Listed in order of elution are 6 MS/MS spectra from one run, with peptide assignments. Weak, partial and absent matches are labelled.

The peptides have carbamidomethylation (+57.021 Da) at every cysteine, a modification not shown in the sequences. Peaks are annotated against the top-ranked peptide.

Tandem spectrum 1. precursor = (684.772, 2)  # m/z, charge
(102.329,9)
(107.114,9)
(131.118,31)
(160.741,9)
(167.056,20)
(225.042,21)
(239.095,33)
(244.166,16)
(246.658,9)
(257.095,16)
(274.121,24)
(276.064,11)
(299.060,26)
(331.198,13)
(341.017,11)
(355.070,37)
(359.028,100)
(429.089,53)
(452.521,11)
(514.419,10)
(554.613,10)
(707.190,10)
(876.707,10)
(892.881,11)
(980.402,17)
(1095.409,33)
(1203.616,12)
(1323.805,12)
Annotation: 244.17 -> y2+, 274.12 -> b2+, 331.20 -> y3+, 980.40 -> y9+, 1095.41 -> y10+
Proposed peptide: LCDSASDCESPK [90%]
PTMs: only the fixed ones | Monoisotopic mass: 1367.5333 Da | Matched intensity: 18% | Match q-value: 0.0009 | Neutral mass: 1367.529 Da

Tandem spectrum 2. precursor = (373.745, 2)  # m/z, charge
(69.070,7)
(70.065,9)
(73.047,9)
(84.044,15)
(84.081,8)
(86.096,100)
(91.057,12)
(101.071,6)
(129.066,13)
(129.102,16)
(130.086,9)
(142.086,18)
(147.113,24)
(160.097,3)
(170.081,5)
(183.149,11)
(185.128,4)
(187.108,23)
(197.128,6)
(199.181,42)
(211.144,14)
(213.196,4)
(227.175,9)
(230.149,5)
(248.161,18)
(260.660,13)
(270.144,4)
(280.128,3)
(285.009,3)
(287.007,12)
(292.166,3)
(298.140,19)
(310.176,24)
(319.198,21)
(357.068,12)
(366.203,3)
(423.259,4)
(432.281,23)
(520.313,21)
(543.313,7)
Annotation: -
Proposed peptide: unassigned
Neutral mass: 745.475 Da

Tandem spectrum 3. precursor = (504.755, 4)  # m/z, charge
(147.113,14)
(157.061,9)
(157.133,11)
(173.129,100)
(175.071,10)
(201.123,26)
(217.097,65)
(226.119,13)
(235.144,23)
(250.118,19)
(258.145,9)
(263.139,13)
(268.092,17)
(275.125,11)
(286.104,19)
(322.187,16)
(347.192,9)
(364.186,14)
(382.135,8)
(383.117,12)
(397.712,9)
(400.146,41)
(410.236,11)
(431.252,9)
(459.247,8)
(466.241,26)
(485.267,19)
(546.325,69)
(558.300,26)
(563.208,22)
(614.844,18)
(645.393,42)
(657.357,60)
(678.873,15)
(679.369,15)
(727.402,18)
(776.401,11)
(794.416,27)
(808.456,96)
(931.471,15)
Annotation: -
Proposed peptide: no confident match
Neutral mass: 2014.991 Da

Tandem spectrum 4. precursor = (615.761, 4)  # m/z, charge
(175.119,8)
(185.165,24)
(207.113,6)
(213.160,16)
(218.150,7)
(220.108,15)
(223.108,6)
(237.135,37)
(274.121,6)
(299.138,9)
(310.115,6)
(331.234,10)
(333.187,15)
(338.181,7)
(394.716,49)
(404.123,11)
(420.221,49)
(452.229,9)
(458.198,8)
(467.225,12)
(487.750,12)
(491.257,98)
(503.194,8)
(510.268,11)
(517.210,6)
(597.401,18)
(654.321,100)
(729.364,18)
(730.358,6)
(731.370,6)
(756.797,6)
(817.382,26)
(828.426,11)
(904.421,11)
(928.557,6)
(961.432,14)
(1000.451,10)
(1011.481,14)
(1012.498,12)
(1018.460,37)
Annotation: -
Proposed peptide: no reliable match
Neutral mass: 2459.015 Da

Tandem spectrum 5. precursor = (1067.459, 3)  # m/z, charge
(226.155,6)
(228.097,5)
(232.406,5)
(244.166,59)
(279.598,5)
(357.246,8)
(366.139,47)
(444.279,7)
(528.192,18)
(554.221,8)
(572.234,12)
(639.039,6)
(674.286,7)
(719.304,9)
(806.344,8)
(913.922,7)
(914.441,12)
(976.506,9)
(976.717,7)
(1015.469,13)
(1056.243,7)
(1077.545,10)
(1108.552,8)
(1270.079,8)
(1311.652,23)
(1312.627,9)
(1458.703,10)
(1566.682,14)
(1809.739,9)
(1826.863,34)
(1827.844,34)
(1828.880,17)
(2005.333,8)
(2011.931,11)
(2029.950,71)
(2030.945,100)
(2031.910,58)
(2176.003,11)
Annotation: -
Proposed peptide: unidentified
Neutral mass: 3199.355 Da

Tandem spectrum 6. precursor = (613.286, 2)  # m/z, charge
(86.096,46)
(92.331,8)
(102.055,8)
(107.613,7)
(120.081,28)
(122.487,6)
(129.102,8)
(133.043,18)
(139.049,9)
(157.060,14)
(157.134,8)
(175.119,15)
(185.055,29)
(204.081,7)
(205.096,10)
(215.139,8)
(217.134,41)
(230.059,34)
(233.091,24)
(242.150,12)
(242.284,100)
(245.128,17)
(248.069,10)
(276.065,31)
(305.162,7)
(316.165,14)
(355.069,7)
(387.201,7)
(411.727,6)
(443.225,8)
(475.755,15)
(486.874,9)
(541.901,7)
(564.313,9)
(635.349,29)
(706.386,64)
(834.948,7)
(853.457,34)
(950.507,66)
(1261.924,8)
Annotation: 86.10 -> imm(L/I), 102.06 -> imm(E), 120.08 -> imm(F), 133.04 -> a1+, 175.12 -> y1+, 217.13 -> internal-PF-CO, 245.13 -> internal-PF, 248.07 -> a2+, 276.07 -> b2+, 305.16 -> y2-NH3+, 316.17 -> internal-PFA, 387.20 -> internal-PFAA, 475.76 -> y8++, 564.31 -> y4+, 635.35 -> y5+, 706.39 -> y6+, 853.46 -> y7+, 950.51 -> y8+
Proposed peptide: CDPFAAELFR [99%]
PTMs: only the fixed ones | Monoisotopic mass: 1224.5597 Da | Matched intensity: 58% | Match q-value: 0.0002 | Neutral mass: 1224.557 Da

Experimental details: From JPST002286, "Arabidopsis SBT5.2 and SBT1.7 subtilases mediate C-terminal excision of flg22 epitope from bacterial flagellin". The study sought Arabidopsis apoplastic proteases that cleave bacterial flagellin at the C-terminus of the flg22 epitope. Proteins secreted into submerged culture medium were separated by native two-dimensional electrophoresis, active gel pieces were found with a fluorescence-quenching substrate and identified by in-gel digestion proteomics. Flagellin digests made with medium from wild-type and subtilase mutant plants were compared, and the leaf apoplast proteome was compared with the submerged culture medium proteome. Recorded for this sample: organism: Arabidopsis thaliana; strain: Columbia; material: native 2D gel piece of submerged culture medium; genotype: wild type; medium: B5 liquid medium with 1% sucrose; extract: in-gel Lys-C/trypsin digest. Digestion enzyme: trypsin. Peptides were fragmented with HCD and the spectra were recorded on Q Exactive.